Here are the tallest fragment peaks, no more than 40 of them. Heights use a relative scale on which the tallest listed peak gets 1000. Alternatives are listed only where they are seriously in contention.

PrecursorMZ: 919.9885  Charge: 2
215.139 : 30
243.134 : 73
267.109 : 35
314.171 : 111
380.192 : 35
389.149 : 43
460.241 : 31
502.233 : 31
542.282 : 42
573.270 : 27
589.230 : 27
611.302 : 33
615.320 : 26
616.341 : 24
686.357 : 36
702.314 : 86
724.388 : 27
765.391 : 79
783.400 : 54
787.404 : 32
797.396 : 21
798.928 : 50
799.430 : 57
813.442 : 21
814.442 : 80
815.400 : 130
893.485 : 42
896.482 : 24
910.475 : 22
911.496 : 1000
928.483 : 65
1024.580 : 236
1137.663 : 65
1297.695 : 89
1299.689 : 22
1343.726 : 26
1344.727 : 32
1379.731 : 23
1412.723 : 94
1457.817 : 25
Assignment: LEALDC(cam)ILPPTRPTDK
Conf.: very high
Runners-up: none
Molecular formula: C80H135N21O26S
Bonds covered: 10 of 15
Observed mass: 1837.962 Da
Residues whose order the peaks leave open: L1-E2, P10-T11, P13-K16
Fragment matches: 911.496 (y8) | 1024.580 (y9) | 815.400 (b7) | 314.171 (b3) | 1412.723 (y12) | 1297.695 (y11) | 702.314 (b6) | 814.442 (y7) | 243.134 (b2) | 928.483 (b8) | 1137.663 (y10) | 799.430 (y14++ iso1) | 798.928 (y14++) | 389.149 (internal LDC(cam)) | 542.282 (b5) | 893.485 (y8-H2O) | 787.404 (a7) | 502.233 (internal LDC(cam)I) | 460.241 (y4) | 215.139 (a2) | 616.341 (y5) | 1379.731 (b12) | 910.475 (b8-H2O)

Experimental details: The sample was taken from Homo sapiens. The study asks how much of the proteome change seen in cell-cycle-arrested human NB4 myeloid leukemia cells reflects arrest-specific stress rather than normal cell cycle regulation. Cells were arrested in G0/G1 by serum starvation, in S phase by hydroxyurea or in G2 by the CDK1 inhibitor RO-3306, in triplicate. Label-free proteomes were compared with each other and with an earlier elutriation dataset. Sample details: strain: NB4; material: cells; medium: RPMI-1640; method: label-free nanoLC-MS/MS, Q Exactive, Top10 HCD. Precursor fragmentation: HCD.